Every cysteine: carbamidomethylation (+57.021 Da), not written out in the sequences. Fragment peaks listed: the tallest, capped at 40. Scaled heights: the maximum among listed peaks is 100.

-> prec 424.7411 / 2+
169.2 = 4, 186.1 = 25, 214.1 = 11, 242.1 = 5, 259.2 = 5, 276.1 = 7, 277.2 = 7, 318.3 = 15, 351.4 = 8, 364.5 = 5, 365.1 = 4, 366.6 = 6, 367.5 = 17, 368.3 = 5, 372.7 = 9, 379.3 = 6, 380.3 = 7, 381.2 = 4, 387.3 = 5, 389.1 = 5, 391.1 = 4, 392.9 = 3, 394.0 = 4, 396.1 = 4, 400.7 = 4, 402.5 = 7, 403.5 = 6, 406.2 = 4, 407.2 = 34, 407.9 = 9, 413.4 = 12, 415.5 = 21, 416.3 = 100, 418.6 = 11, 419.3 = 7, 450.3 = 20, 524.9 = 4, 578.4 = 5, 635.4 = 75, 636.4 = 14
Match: NVGKARGF (prob. 0.99)
PTMs: none
Mass error: +1.4 ppm
Share of listed intensity explained: 38%
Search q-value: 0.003
Protein: Pyruvate kinase PKM (PKM, P14618)
Position in protein: 495-502
Observed mass: 847.468 Da
Peptide ends: one end was not made by the enzyme
Order not shown by the fragments: N1-V2, R6-F8
What each peak is:
379.3  y3
450.3  y4
578.4  y5
635.4  y6
318.3  y6(2+)
214.1  b2
186.1  a2
415.5  parent-H2O(2+)
636.4  y6 isotope

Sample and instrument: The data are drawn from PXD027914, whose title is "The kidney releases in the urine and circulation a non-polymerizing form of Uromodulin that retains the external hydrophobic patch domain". The material is from Homo sapiens. Sample conditions: method: Orbitrap Fusion Lumos, chymotrypsin digest, CID. The peptides come from proteins digested with chymotrypsin. Fragmentation by CID. MS2 resolution: low (0.5 m/z tolerance).